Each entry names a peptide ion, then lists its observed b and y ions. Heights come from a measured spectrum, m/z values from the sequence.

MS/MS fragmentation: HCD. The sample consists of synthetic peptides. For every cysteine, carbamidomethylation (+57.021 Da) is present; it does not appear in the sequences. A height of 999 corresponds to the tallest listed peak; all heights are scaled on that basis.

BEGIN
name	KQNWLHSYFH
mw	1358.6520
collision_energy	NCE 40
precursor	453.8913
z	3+
m/z,rel_int,Ion
156.077,999,y1
257.161,10,b2
303.145,210,y2
345.653,60,y5++
371.204,20,b3
404.217,20,b6++
447.733,10,b7++
466.208,50,y3
495.235,10,y7++
553.241,80,y4
557.283,10,b4
670.367,20,b5
690.299,40,y5
803.383,10,y6
END

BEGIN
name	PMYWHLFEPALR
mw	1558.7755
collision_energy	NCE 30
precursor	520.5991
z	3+
m/z,rel_int,Ion
175.119,130,y1
228.650,100,y4++
229.101,160,b2
288.203,50,y2
358.155,470,b5++
359.240,50,y3
392.164,60,b3
414.697,180,b6++
456.293,779,y4
488.231,90,b7++
491.777,440,y8++
552.752,80,b8++
578.243,30,b4
584.817,170,y9++
585.336,390,y5
601.279,30,b9++
666.348,250,y10++
715.302,220,b5
731.869,370,y11++
732.404,999,y6
828.386,30,b6
845.488,360,y7
975.455,10,b7
982.547,130,y8
1168.626,20,y9
END

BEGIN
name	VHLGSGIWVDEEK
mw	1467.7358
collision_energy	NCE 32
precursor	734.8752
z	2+
m/z,rel_int,Ion
147.113,70,y1
237.135,999,b2
276.155,80,y2
350.219,330,b3
405.198,60,y3
407.240,30,b4
494.272,10,b5
520.225,170,y4
551.294,30,b6
619.293,110,y5
664.378,70,b7
685.341,240,y12++
805.373,130,y6
850.457,40,b8
918.457,20,y7
949.525,20,b9
975.478,50,y8
1062.510,50,y9
1064.552,20,b10
1119.532,280,y10
1193.595,20,b11
1232.616,320,y11
END

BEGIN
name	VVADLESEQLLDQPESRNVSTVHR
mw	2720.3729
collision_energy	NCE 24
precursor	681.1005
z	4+
m/z,rel_int,Ion
175.119,21,y1
199.144,375,b2
270.181,42,b3
385.208,42,b4
427.893,62,y11+++
498.292,62,b5
528.289,83,y9++
546.617,42,y14+++
584.311,21,y15+++
592.810,21,y10++
599.326,146,y5
626.998,42,y16+++
627.335,187,b6
641.337,791,y11++
699.022,42,y18+++
705.366,416,y12++
714.367,42,b7
742.037,62,y19+++
762.879,999,y13++
779.731,104,y20+++
812.437,21,y7
818.074,62,y21+++
819.421,728,y14++
841.753,520,y22+++
843.409,62,b8
874.775,42,y23+++
875.963,333,y15++
939.993,166,y16++
971.468,208,b9
1004.514,83,y17++
1048.030,187,y18++
1084.552,146,b10
1112.551,62,y19++
END

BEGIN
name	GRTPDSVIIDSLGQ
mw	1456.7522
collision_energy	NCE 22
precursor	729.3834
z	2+
m/z,rel_int,Ion
147.076,601,y1
204.098,999,y2
317.182,258,y3
404.214,193,y4
413.725,86,b8++
519.241,279,y5
527.780,150,b10++
571.296,344,b11++
627.838,150,b12++
632.325,473,y6
656.349,612,b13++
713.358,473,b7
745.409,193,y7
826.442,569,b8
939.526,698,b9
1054.553,322,b10
1141.585,279,b11
1254.669,752,b12
1311.690,623,b13
END

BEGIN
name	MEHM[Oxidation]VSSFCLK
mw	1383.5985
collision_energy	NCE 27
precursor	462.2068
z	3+
m/z,rel_int,Ion
147.113,80,y1
260.197,110,y2
261.090,50,b2
273.096,120,b4++
284.152,50,y4++
322.630,90,b5++
327.668,50,y5++
366.146,200,b6++
371.184,30,y6++
398.149,170,b3
409.662,20,b7++
420.228,310,y3
494.236,20,y8++
545.185,270,b4
562.765,200,y9++
567.296,420,y4
627.286,230,y10++
644.253,160,b5
654.328,999,y5
731.285,40,b6
741.360,689,y6
818.317,20,b7
840.428,120,y7
987.464,80,y8
END

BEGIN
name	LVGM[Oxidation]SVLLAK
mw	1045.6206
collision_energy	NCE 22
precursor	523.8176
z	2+
m/z,rel_int,Ion
147.113,40,y1
213.160,619,b2
218.150,70,y2
270.181,40,b3
331.234,40,y3
389.231,10,y7++
417.217,40,b4
417.741,100,y8++
444.318,30,y4
467.276,180,y9++
543.386,20,y5
603.317,10,b6
630.419,80,y6
716.401,20,b7
777.454,30,y7
829.485,20,b8
834.475,999,y8
900.522,20,b9
933.544,60,y9
END

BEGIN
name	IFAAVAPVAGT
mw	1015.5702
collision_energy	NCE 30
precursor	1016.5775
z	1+
m/z,rel_int,Ion
248.124,50,y3
261.160,110,b2
332.197,290,b3
347.193,20,y4
403.234,350,b4
444.245,999,y5
502.302,200,b5
515.282,310,y6
573.340,140,b6
670.392,110,b7
769.461,40,b8
END

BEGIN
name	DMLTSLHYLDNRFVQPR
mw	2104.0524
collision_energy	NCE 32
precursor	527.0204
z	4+
m/z,rel_int,Ion
175.119,20,y1
247.075,220,b2
272.172,30,y2
360.159,20,b3
400.230,10,y3
458.759,999,y7++
482.253,270,y11+++
516.273,50,y8++
519.948,80,y12+++
548.958,150,y13+++
572.815,170,y9++
582.641,460,y14+++
620.336,390,y15+++
646.367,60,y5
654.346,529,y10++
722.876,470,y11++
730.354,20,b12++
779.418,100,y12++
822.934,280,y13++
873.458,100,y14++
916.511,20,y7
END